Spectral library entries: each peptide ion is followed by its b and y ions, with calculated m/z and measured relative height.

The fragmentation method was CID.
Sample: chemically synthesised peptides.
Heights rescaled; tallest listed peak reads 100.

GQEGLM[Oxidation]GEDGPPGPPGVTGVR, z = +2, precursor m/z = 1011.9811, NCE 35
331.209|8% y3
432.257|18% y4
485.235|3% b5
517.293|1% y11(2+)
531.325|3% y5
588.346|5% y6
632.271|5% b6
685.399|12% y7
769.867|4% y16(2+)
782.452|48% y8
818.335|8% b8
826.409|5% y17(2+)
839.473|14% y9
854.920|19% y18(2+)
919.441|25% y19(2+)
933.362|41% b9
936.526|23% y10
990.383|16% b10
1033.579|49% y11
1087.436|4% b11
1090.600|100% y12
1184.489|2% b12
1205.627|28% y13
1241.510|15% b13
1334.670|6% y14
1338.563|3% b14
1391.691|28% y15
1492.637|2% b16
1538.727|12% y16
1591.706|12% b17
1692.753|8% b18
1848.843|10% b20

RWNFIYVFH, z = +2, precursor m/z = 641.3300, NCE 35
303.145|43% y2
339.684|3% y5(2+)
359.195|5% b5(2+)
402.214|8% y3
413.218|2% y6(2+)
440.727|6% b6(2+)
457.231|4% b3
470.240|4% y7(2+)
490.261|7% b7(2+)
563.795|7% b8(2+)
565.277|17% y4
604.299|7% b4
678.361|3% y5
717.383|33% b5
825.429|2% y6
880.446|27% b6
939.472|2% y7
979.515|73% b7
1125.552|4% y8
1126.583|100% b8

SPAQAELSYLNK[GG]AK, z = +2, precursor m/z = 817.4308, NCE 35
256.129|3% b3
384.188|14% b4
455.225|12% b5
460.288|13% y3
469.259|2% y7(2+)
525.801|2% y8(2+)
574.331|43% y4
584.267|20% b6
590.322|3% y9(2+)
625.841|4% y10(2+)
687.415|43% y5
689.870|13% y11(2+)
697.352|27% b7
708.859|5% b12(2+)
725.388|20% y12(2+)
744.378|6% b13(2+)
773.915|17% y13(2+)
784.384|15% b8
850.478|51% y6
937.510|100% y7
947.447|8% b9
1050.594|62% y8
1060.531|15% b10
1174.574|6% b11
1179.637|52% y9
1250.674|52% y10
1378.733|9% y11
1416.712|9% b12
1449.770|6% y12
1487.749|9% b13

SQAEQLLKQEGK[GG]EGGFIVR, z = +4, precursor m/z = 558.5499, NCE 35
216.098|5% b2
274.187|1% y2
387.271|2% y3
487.932|2% y12(3+)
510.285|1% y8(2+)
525.626|3% y13(3+)
528.606|1% b13(3+)
534.340|2% y4
538.796|7% y9(2+)
544.236|2% b5
547.613|1% b14(3+)
578.304|1% b10(2+)
591.361|2% y5
606.007|1% y15(3+)
606.815|3% b11(2+)
615.643|1% b16(3+)
648.383|5% y6
649.022|5% y16(3+)
667.347|4% y11(2+)
672.701|100% y17(3+)
715.387|1% y18(3+)
731.394|3% y12(2+)
770.404|1% b7
777.425|3% y7
787.936|1% y13(2+)
844.478|1% y14(2+)

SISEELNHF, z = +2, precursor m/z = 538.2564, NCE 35
166.086|7% y1
201.123|21% b2
288.155|4% b3
303.145|4% y2
394.682|1% y6(2+)
417.198|15% b4
438.198|16% y7(2+)
455.717|39% b8(2+)
494.740|2% y8(2+)
530.272|92% y4
546.241|2% b5
659.315|16% y5
773.368|1% b7
788.357|7% y6
875.389|100% y7
910.427|10% b8

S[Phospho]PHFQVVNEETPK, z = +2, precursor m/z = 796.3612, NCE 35
244.166|3% y2
345.213|4% y3
402.117|2% b3
474.256|3% y4
549.186|2% b4
595.806|1% y10(2+)
603.298|1% y5
624.258|1% b10(2+)
664.336|100% y11(2+)
674.782|1% b11(2+)
677.244|2% b5
712.862|56% y12(2+)
717.341|4% y6
776.313|3% b6
816.410|5% y7
875.381|2% b7
915.478|5% y8
1043.537|8% y9
1190.605|25% y10
1247.509|2% b10
1348.557|2% b11

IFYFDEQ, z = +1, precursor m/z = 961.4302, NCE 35
391.146|5% y3
424.223|10% b3
538.214|25% y4
571.292|13% b4
686.318|42% b5
701.278|53% y5
815.361|100% b6
848.346|8% y6

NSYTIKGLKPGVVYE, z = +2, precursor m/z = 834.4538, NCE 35
311.124|7% y2
365.146|14% b3
396.219|2% y7(2+)
410.192|9% y3
452.761|4% y8(2+)
466.193|16% b4
481.271|14% y9(2+)
503.290|4% b9(2+)
509.261|4% y4
545.319|12% y10(2+)
551.816|7% b10(2+)
566.282|4% y5
579.277|19% b5
580.327|5% b11(2+)
601.861|5% y11(2+)
629.861|9% b12(2+)
652.385|12% y12(2+)
663.335|88% y6
679.396|11% b13(2+)
707.372|11% b6
733.916|12% y13(2+)
760.927|100% b14(2+)
764.394|16% b7
777.432|16% y14(2+)
791.430|58% y7
877.478|53% b8
904.514|7% y8
961.535|67% y9
1005.573|47% b9
1089.630|42% y10
1102.625|4% b10
1159.647|4% b11
1202.714|11% y11
1258.715|12% b12
1303.762|9% y12
1357.784|5% b13

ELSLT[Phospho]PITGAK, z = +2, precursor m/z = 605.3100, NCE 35
218.150|3% y2
243.134|14% b2
245.155|2% y5(2+)
275.171|5% y3
330.166|6% b3
376.219|31% y4
384.189|6% y7(2+)
440.731|27% y8(2+)
443.250|5% b4
484.247|100% y9(2+)
489.303|10% y5
540.789|13% y10(2+)
586.356|88% y6
624.264|2% b5
721.317|8% b6
767.370|86% y7
834.401|17% b7
880.454|11% y8
935.449|14% b8
967.486|38% y9
992.470|1% b9
1063.507|10% b10
1080.570|7% y10

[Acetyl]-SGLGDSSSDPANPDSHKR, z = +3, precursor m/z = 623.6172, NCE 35
300.155|7% b3
357.177|3% b4
370.196|2% y6(2+)
472.204|1% b5
511.262|14% y9(2+)
559.236|3% b6
568.776|4% y10(2+)
612.292|19% y11(2+)
655.808|11% y12(2+)
699.324|19% y13(2+)
756.837|21% y14(2+)
785.348|100% y15(2+)
841.890|2% y16(2+)
870.401|2% y17(2+)